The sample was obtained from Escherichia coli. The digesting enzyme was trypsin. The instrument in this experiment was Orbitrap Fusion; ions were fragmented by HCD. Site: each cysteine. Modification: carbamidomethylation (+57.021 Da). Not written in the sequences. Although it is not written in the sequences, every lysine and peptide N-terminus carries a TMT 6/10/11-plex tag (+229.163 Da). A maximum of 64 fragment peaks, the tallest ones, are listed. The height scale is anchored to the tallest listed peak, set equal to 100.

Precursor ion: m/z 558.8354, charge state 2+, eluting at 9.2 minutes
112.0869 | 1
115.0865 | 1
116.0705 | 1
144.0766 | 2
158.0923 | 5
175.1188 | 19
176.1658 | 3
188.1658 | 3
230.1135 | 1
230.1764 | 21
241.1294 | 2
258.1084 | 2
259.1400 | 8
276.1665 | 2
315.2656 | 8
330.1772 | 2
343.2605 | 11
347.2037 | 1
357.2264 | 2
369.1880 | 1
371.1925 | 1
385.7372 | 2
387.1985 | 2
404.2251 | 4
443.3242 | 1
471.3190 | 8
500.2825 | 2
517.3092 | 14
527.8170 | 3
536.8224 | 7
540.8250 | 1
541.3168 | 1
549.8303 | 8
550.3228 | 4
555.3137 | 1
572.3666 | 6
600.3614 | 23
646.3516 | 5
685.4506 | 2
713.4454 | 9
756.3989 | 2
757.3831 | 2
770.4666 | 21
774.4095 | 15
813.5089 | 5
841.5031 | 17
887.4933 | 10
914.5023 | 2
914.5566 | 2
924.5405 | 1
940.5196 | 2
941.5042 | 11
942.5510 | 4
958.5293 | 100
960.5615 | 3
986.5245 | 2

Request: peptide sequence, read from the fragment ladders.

The precursor, m/z 558.8354 with charge state 2+, has neutral mass 1115.656 Da.

The y-ion series, read from the C-terminus, with a start of 19.018 (water plus a proton):
y1 175.1188: +156.1010 = R
y2 276.1665: +101.0477 = T
y3 347.2037: +71.0372 = A
y4 404.2251: +57.0214 = G
y5 517.3092: +113.0841 = L/I
y6 646.3516: +129.0424 = E
y7 774.4095: +128.0579 = Q
Gap from the last y ion to MH+: 342.25 = L/I with the terminal +229.16

b series | from N-terminus | start H+ (1.007):
b1 343.2605: +342.2532 = L/I with the terminal +229.16
b2 471.3190: +128.0585 = Q
b3 600.3614: +129.0424 = E
b4 713.4454: +113.0840 = L/I
b5 770.4666: +57.0212 = G
b6 841.5031: +71.0365 = A
b7 942.5510: +101.0479 = T
What is left from the last b ion to MH+ less water: 156.10 = R

The sequence assigned to this spectrum is LQELGATR, and its computed mass is 1115.650 Da. Note that the steps do not separate L from I.

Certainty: 0.99
Peak annotations: 112.0869 -> imm. R-17 | 158.0923 -> y1-17 | 175.1188 -> y1 | 230.1135 -> internal GAT | 258.1084 -> internal QE | 259.1400 -> y2-17 | 276.1665 -> y2 | 315.2656 -> a1 | 330.1772 -> y3-17 | 343.2605 -> b1 | 347.2037 -> y3 | 371.1925 -> internal QEL | 387.1985 -> y4-17 | 404.2251 -> y4 | 443.3242 -> a2 | 471.3190 -> b2 | 500.2825 -> y5-17 | 517.3092 -> y5 | 549.8303 -> p-18(2+) | 550.3228 -> p-17(2+) | 572.3666 -> a3 | 600.3614 -> b3 | 646.3516 -> y6 | 685.4506 -> a4 | 713.4454 -> b4 | 756.3989 -> y7-18 | 757.3831 -> y7-17 | 770.4666 -> b5 | 774.4095 -> y7 | 813.5089 -> a6 | 841.5031 -> b6 | 914.5566 -> a7 | 924.5405 -> b7-18 | 942.5510 -> b7